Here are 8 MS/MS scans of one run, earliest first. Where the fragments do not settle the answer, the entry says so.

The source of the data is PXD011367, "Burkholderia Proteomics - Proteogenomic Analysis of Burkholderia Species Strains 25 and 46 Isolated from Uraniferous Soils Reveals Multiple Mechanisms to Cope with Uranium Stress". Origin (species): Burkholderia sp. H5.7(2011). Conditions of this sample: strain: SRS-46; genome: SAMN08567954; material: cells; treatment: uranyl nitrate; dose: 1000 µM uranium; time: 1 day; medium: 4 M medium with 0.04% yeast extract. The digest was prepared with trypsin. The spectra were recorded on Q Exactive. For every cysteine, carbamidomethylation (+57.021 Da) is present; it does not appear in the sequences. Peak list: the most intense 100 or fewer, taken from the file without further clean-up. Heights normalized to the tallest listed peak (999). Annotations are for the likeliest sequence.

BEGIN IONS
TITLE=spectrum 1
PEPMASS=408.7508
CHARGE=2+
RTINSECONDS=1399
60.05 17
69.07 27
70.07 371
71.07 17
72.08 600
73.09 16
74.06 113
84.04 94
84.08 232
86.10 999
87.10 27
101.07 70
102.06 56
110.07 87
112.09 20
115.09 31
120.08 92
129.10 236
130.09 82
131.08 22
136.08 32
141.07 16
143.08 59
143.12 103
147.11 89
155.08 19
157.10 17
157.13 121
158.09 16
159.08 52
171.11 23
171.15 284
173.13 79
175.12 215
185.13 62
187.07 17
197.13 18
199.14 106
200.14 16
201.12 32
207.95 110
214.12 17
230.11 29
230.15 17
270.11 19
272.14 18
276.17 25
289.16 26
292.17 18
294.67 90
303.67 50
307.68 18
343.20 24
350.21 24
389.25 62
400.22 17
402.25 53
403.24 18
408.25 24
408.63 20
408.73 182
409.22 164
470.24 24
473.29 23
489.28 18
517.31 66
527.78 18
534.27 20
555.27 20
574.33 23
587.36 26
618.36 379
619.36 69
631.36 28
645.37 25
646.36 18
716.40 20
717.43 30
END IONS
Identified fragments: 175.12 y1 +R; 276.17 y2 +T; 389.25 y3 +L; 618.36 y5 +QT; 717.43 y6 +V; 199.14 b2 +VV; 158.09 y1-NH3; 350.21 y6-H2O²⁺; 171.15 a2; 230.11 QT internal; 72.08 Imm-V; 74.06 Imm-T; 84.04 Imm-Q-NH3; 86.10 Imm-L/I; 101.07 Imm-Q; 112.09 Imm-R-NH3; 73.09 Imm-V M+1; 87.10 Imm-L/I M+1; 619.36 y5 M+1
Sequence: VVQTLTR, 0.45

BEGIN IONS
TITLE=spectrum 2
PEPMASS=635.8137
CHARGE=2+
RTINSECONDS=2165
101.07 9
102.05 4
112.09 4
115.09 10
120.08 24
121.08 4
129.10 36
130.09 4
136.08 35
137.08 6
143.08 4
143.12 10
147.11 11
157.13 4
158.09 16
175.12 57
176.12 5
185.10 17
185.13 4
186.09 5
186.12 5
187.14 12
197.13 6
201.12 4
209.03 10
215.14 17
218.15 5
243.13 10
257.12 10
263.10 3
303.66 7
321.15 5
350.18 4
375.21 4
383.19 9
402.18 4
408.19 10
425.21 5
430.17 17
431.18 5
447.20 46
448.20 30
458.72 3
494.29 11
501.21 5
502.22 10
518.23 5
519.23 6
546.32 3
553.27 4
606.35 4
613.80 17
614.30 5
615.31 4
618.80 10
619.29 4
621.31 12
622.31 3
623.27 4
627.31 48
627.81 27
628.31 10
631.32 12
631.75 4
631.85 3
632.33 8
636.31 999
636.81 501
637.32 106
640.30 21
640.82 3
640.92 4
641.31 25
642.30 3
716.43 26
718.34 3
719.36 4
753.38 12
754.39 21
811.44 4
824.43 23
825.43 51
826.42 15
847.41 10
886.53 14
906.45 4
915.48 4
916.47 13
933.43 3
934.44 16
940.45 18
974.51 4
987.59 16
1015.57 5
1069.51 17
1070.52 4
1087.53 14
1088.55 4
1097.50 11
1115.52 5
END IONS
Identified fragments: 147.11 y1 +K; 218.15 y2 +A; 640.30 y6; 753.38 y7 +I; 824.43 y8 +A; 447.20 b4; 518.23 b5 +A; 631.32 b6 +I; 129.10 y1-H2O; 130.09 y1-NH3; 201.12 y2-NH3; 623.27 y6-NH3; 197.13 b2-CH4SO; 383.19 b4-CH4SO; 627.31 parent-NH3²⁺; 136.08 Imm-Y; 137.08 Imm-Y M+1; 627.81 parent-NH3²⁺ M+1; 628.31 parent-NH3²⁺ M+2
Sequence: LM[Oxidation]ADAIAGYMAK, 0.30

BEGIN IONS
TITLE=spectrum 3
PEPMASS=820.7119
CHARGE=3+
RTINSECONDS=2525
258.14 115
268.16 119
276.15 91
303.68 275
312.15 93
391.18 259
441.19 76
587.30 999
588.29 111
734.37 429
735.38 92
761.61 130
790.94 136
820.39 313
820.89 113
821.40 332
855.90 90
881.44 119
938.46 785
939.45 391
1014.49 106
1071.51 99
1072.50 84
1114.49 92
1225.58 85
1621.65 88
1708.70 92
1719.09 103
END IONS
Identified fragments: no ion series assigned
Sequence: unknown

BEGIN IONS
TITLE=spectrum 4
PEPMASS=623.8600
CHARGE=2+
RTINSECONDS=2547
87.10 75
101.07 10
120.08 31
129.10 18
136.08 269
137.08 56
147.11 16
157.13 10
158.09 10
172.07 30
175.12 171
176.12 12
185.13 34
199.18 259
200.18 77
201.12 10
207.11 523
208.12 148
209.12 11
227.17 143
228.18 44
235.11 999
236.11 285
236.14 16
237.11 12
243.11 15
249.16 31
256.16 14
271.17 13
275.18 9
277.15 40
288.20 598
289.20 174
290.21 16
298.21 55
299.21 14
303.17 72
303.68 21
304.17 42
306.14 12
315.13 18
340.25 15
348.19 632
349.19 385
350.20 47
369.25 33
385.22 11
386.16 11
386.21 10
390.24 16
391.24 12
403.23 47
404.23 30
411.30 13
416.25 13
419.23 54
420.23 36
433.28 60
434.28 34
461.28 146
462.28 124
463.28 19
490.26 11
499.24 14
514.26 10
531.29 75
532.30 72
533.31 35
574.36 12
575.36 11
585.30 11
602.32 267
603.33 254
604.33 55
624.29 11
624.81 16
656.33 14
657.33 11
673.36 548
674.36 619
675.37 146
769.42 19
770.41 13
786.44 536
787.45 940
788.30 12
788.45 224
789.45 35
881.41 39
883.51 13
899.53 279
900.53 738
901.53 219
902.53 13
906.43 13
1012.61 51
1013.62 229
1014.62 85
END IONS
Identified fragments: no ion series assigned
Sequence: unknown

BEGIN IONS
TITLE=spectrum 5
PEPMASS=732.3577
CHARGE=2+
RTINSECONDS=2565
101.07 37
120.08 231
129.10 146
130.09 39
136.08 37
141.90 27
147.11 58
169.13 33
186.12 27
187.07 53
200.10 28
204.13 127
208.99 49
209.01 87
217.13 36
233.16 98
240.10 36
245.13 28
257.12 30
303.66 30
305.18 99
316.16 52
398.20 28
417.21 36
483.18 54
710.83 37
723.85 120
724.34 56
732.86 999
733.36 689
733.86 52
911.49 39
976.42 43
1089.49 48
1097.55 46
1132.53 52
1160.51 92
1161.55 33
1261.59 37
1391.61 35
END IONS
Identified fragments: no ion series assigned
Sequence: unassigned

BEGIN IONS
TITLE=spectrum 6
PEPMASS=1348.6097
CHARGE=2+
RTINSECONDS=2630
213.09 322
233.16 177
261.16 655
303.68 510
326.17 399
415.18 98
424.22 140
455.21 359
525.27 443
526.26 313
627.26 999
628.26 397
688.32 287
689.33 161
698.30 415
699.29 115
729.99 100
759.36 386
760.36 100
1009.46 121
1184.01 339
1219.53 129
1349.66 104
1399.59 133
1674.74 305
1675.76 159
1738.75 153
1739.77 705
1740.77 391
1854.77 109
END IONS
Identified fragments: no ion series assigned
Sequence: unidentified

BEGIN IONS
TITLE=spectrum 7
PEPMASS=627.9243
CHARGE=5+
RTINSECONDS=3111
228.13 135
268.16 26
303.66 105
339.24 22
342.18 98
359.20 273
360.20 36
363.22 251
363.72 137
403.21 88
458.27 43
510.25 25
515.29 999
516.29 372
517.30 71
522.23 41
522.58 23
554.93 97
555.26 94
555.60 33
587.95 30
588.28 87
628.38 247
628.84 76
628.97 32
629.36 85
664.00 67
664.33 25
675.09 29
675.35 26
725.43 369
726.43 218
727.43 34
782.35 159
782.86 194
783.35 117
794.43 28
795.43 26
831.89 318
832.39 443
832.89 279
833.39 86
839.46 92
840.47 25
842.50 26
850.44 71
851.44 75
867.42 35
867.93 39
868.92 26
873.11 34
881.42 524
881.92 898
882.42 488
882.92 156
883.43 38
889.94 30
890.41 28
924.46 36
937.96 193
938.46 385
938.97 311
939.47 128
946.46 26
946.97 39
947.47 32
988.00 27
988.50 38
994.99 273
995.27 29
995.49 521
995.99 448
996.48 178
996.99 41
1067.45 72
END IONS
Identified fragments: no ion series assigned
Sequence: none found

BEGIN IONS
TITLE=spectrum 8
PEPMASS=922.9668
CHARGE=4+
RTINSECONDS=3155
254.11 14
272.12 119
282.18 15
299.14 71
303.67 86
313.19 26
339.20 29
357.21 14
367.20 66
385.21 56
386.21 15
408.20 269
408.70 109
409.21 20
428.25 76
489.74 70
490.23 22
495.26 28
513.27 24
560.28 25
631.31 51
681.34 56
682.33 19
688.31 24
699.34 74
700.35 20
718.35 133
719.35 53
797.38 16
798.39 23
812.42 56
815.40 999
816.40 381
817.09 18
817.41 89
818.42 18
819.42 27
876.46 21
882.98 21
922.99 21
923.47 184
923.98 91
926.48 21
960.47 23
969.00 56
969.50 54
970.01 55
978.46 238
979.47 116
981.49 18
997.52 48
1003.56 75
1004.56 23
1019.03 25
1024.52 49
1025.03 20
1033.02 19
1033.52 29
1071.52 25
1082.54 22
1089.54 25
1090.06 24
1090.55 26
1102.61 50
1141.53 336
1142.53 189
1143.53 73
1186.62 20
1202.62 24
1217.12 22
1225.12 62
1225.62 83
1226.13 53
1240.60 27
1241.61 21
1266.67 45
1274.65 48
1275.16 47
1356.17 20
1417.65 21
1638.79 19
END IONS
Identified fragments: 560.28 y5; 631.31 y6 +A; 718.35 y7 +S; 815.40 y8 +P; 408.20 y8²⁺; 978.46 y9 +Y; 489.74 y9²⁺; 1141.53 y10 +Y; 1240.60 y11 +V; 997.52 y27³⁺; 272.12 b3 +EAA; 385.21 b4 +L; 513.27 b5 +Q; 699.34 b6 +W; 812.42 b7 +I; 926.48 b8 +N; 1089.54 b9 +Y; 1202.62 b10 +I; 1225.12 b22²⁺; 817.09 b22³⁺; 1274.65 b23²⁺ +V; 1356.17 b24²⁺ +Y; 797.38 y8-H2O; 798.39 y8-NH3; 254.11 b3-H2O; 367.20 b4-H2O; 495.26 b5-H2O; 681.34 b6-H2O; 682.33 b6-NH3; 1071.52 b9-H2O; 981.49 b17-NH3²⁺; 357.21 a4; 313.19 ALQ internal; 386.21 TNAV internal; 408.70 y8²⁺ M+1; 409.21 y8²⁺ M+2; 490.23 y9²⁺ M+1; 700.35 b6 M+1; 719.35 y7 M+1; 816.40 y8 M+1; 979.47 y9 M+1; 1090.55 b9 M+1; 1142.53 y10 M+1; 1143.53 y10 M+2; 1225.62 b22²⁺ M+1; 1226.13 b22²⁺ M+2; 1241.61 y11 M+1; 1275.16 b23²⁺ M+1
Sequence: EAALQWINYIEDPKVHAAITNAVYYPSANAEAR, 0.90